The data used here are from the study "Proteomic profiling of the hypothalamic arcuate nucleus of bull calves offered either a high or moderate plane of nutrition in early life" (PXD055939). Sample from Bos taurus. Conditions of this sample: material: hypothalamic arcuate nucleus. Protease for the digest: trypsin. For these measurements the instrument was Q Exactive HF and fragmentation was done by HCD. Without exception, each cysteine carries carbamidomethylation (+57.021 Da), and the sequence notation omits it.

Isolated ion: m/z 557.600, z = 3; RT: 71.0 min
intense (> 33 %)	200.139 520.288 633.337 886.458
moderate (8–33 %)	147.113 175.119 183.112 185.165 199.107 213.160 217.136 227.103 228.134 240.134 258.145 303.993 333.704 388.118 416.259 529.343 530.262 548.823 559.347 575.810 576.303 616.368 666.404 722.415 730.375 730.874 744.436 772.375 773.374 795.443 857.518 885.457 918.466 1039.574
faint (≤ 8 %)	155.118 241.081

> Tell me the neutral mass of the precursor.
1669.778 Da, obtained as 3 × (m/z − 1.00728).

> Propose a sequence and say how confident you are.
{"EEM(ox)PEPFEHLLQR": 0.99}

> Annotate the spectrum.
175.119 y1 | 416.259 y3 | 529.343 y4 | 666.404 y5 | 333.704 y5++ | 795.443 y6 | 1039.574 y8 | 520.288 y8++ | 633.337 y10++ | 575.810 y9-H2O++ | 576.303 y9-NH3++ | 241.081 b2-H2O | 388.118 b3-H2O

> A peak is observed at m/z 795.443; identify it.
m/z 795.443, ion y6, the last 6 residues (EHLLQR), charge 1+.